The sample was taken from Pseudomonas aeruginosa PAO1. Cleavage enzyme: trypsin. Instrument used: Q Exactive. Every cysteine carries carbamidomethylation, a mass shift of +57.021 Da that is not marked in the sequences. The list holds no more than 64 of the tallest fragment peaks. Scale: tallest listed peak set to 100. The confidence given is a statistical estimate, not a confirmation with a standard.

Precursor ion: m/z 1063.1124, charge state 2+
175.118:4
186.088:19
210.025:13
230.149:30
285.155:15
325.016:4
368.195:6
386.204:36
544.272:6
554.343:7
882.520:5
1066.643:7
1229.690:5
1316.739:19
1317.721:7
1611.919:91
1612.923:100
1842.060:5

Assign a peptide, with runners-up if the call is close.
  ANVTKPVVSYIAGVTAPPGKR | 99%

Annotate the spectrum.
y16 isotope = 1612.92, y16 = 1611.92, b4 = 386.20, int(TK) = 230.15, y13 = 1316.74, b2 = 186.09, b3 = 285.16, y11 = 1066.64, y5 = 554.34, b4-H2O = 368.20, y9 = 882.52, y12 = 1229.69, y1 = 175.12